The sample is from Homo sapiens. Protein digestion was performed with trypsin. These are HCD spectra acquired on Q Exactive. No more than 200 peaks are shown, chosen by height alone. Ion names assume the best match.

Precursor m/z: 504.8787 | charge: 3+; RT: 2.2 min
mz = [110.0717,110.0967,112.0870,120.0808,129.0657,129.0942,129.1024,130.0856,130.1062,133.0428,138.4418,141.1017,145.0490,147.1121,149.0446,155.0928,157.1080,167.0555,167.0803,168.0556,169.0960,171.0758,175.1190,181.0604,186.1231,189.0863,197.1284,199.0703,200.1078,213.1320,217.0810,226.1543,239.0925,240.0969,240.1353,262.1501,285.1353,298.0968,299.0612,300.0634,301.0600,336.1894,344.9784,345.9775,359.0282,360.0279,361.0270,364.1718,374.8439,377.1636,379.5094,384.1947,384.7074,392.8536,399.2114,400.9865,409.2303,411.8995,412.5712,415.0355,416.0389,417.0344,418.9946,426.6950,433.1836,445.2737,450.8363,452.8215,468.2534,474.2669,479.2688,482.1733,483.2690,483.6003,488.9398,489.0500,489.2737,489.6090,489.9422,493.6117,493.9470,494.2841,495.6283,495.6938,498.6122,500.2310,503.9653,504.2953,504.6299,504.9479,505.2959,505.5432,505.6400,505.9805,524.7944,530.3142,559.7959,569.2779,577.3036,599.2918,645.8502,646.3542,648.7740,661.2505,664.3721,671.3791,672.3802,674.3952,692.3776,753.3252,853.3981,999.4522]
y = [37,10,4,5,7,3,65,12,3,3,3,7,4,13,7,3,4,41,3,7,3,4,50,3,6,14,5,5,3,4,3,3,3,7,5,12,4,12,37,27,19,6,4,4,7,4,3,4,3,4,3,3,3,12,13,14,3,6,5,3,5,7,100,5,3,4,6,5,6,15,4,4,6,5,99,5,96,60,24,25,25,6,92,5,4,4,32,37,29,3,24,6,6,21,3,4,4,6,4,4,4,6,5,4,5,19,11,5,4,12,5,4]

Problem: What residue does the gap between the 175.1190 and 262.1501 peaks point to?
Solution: Observed 87.0311, residue mass 87.0320, matched to serine (S).

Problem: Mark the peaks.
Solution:
ion	m/z
imm H	110.0717
imm R-17	112.0870
imm F	120.0808
imm C(cam)	133.0428
y1-18	157.1080
y1	175.1190
a2	189.0863
b2-18	199.0703
y3(2+)	200.1078
b2	217.0810
y2	262.1501
y6(2+)	377.1636
y9(3+)	379.5094
y3	399.2114
y7(2+)	426.6950
y8(2+)	500.2310
y10(2+)	648.7740
y6	753.3252
y8	999.4522

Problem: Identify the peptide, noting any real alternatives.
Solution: SEC[Carbamidomethyl]HFVGC[Carbamidomethyl]HHSR, probability 0.99